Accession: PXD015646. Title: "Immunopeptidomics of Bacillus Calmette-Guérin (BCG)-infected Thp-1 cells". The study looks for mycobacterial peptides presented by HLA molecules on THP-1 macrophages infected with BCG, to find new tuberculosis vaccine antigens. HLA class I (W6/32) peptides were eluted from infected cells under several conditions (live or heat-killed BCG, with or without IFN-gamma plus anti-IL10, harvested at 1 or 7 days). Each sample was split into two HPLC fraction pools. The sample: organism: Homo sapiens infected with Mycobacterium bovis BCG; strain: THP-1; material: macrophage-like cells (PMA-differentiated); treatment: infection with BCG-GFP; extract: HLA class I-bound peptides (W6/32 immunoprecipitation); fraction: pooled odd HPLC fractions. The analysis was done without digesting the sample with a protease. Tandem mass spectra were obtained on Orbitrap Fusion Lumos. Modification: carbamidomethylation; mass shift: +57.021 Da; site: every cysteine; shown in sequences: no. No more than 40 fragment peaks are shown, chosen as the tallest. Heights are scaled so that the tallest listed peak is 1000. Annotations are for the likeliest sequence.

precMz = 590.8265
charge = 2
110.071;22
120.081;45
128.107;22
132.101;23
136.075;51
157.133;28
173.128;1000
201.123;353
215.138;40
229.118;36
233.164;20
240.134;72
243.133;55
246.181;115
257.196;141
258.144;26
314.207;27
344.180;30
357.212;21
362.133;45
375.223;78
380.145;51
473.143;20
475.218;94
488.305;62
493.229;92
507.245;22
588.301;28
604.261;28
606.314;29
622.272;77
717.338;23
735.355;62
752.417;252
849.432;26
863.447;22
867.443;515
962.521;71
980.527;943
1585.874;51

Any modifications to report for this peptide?
No.

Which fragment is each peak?
y2 = 246.181, y3 = 375.223, y4 = 488.305, y6 = 752.417, y7 = 867.443, y8 = 980.527, b2 = 201.123, b3 = 314.207, y3-H2O = 357.212, y7-H2O = 849.432, y8-H2O = 962.521, a2 = 173.128, internal TL = 215.138, internal ID = 229.118, internal EK-H2O = 240.134, internal LE = 243.133, internal EK = 258.144, internal TLE = 344.180, internal DYT-H2O = 362.133, internal DYT = 380.145, internal IDYT = 493.229, internal YTLE = 507.245, Y immonium = 136.075

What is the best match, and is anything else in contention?
SIIDYTLEKV
Match confidence: 99%